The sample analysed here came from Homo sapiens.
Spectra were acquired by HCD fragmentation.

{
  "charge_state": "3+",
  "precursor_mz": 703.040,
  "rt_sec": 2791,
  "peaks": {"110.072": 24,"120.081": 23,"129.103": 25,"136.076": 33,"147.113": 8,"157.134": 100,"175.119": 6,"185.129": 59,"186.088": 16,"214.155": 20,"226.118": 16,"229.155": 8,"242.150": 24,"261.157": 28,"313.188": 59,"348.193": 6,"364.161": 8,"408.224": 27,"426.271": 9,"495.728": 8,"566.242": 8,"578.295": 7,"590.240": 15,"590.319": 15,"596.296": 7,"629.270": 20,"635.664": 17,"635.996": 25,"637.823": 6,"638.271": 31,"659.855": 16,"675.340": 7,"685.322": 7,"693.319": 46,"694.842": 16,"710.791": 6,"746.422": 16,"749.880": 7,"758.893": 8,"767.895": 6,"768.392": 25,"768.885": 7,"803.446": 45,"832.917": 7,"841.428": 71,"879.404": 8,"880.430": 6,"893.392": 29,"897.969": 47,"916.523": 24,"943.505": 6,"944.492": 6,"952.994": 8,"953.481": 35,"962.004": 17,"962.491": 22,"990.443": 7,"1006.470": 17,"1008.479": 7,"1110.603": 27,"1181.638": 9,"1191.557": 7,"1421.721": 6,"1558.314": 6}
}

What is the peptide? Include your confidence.
ALQLFESHAGHLGPQLFNK
Chance of being right: 0.99
Other possibilities: none in contention

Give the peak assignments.
y1 +K	147.113
y2 +N	261.157
y3 +F	408.224
y6 +PQL	746.422
y7 +G	803.446
y8 +L	916.523
y10 +GH	1110.603
y11 +A	1181.638
y12²⁺ +H	659.855
y14²⁺ +ES	767.895
y15²⁺ +F	841.428
y16²⁺ +L	897.969
y17²⁺ +Q	962.004
b2 +AL	185.129
b3 +Q	313.188
b4 +L	426.271
b11²⁺	596.296
y1-H2O	129.103
y14-H2O²⁺	758.893
y15-NH3²⁺	832.917
y17-H2O²⁺	952.994
y17-NH3²⁺	953.481
a2	157.134
int LQ-CO	214.155
int PQ	226.118
int LQ	242.150
immonium H	110.072
immonium F	120.081

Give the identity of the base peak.
m/z 157.134: a2, the first 2 residues (AL), charge 1+, minus CO.

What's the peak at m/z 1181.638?
At m/z 1181.638: y11, corresponding to the last 11 residues (AGHLGPQLFNK), charge 1+.